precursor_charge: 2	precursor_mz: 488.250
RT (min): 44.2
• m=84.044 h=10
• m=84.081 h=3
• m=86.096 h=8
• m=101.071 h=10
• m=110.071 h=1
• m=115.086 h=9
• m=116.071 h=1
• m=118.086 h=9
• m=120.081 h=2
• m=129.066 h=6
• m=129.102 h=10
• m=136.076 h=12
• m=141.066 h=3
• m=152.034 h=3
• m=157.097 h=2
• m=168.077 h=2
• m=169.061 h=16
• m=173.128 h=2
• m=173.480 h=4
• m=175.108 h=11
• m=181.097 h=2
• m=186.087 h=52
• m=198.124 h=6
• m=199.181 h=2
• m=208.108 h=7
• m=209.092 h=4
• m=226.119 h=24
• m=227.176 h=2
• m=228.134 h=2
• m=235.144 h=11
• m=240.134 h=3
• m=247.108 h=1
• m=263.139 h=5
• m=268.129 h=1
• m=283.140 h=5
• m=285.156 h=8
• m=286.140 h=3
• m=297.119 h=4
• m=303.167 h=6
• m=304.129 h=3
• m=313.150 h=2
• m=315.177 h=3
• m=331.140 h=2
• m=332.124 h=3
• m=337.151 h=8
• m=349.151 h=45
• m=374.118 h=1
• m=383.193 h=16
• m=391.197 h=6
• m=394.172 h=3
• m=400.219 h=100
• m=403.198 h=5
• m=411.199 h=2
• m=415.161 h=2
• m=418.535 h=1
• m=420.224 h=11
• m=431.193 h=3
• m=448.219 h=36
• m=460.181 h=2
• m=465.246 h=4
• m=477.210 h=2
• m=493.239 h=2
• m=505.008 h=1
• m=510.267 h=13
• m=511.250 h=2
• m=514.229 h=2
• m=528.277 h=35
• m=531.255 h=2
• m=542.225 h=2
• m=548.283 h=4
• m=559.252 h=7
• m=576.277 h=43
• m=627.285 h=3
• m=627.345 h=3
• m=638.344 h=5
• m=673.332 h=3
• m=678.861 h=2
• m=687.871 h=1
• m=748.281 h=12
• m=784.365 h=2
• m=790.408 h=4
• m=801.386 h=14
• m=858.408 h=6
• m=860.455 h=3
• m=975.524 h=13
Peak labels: 118.086 [y(1)], 175.108 [y(2)], 303.167 [y(3)], 400.219 [y(4)], 528.277 [y(5)], 627.345 [y(6)], 790.408 [y(7)], 186.087 [b(2)], 349.151 [b(3)], 448.219 [b(4)], 576.277 [b(5)], 673.332 [b(6)], 801.386 [b(7)], 858.408 [b(8)], 157.097 [y(2)-H2O], 285.156 [y(3)-H2O], 286.140 [y(3)-NH3], 383.193 [y(4)-NH3], 511.250 [y(5)-NH3], 168.077 [b(2)-H2O], 169.061 [b(2)-NH3], 331.140 [b(3)-H2O], 332.124 [b(3)-NH3], 431.193 [b(4)-NH3], 559.252 [b(5)-NH3], 784.365 [b(7)-NH3], 420.224 [a(4)], 548.283 [a(5)], 198.124 [internal QP-CO], 226.119 [internal QP], 228.134 [internal VQ], 235.144 [internal YV-CO], 263.139 [internal YV], 283.140 [internal PQG], 391.197 [internal QYV], 411.199 [internal QPQG], 84.044 [imm. Q-NH3], 101.071 [imm. Q], 136.076 [imm. Y]
ID: GQYVQPQGV [99%]
PTMs: none
Theoretical neutral mass: 974.4821 Da
Share of listed intensity explained: 76%
Protein's organism: Homo sapiens
Precursor neutral mass: 974.485 Da
Order not fixed by the main ion series: G1-Q2

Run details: The material is from Homo sapiens. Recorded for this sample: run type: fraction series; strain: SK-N-MC expressing HLA-A*02:01; material: cells; health: Ewing sarcoma; treatment: untreated; extract: HLA class I peptides (bb7.2 immunoprecipitation); fraction: 1. Data were acquired on peptides that had not been treated with a protease. Instrument used: Orbitrap Fusion.